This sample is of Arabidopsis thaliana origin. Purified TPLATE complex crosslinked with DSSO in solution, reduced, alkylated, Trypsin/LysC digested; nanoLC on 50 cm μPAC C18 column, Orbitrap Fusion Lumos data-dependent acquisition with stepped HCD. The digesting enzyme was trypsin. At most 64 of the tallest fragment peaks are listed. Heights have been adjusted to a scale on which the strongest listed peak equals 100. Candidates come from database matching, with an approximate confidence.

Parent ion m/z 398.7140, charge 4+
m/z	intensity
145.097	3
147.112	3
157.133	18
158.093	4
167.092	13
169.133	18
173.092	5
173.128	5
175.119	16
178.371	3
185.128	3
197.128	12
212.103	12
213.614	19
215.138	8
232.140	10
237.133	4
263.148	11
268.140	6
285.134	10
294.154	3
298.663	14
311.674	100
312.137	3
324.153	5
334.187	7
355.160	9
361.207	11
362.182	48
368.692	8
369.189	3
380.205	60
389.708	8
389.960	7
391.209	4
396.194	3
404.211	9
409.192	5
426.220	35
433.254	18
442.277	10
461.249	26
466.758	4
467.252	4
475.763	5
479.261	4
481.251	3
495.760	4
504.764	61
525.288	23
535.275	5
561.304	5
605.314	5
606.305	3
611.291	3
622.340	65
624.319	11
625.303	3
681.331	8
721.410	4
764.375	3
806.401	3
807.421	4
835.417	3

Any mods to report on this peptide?
Yes, namely carbamidomethylation on H12.

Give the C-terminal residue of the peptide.
Arginine [R].

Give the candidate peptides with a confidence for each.
ELHVYGTAVPVH[Carbamidomethyl]GR (90%)

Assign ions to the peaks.
- 175.119: y1+
- 232.140: y2+
- 426.220: y3+
- 213.614: y3++
- 525.288: y4+
- 263.148: y4++
- 622.340: y5+
- 311.674: y5++
- 721.410: y6+
- 361.207: y6++
- 475.763: y9++
- 479.261: b4+
- 158.093: y1-NH3+
- 409.192: y3-NH3+
- 605.314: y5-NH3+
- 466.758: y9-H2O++
- 467.252: y9-NH3++
- 362.182: b3-H2O+
- 461.249: b4-H2O+
- 624.319: b5-H2O+
- 681.331: b6-H2O+
- 215.138: a2+
- 145.097: internal TA-CO
- 169.133: internal VP-CO
- 173.092: internal TA
- 197.128: internal VP
- 237.133: internal HV
- 294.154: internal VH[Carbamidomethyl]
- 391.209: internal PVH[Carbamidomethyl]

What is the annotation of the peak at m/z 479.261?
The peak at m/z 479.261 comes from b4+, that is, the first 4 residues (ELHV), charge 1+.

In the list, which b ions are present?
b4.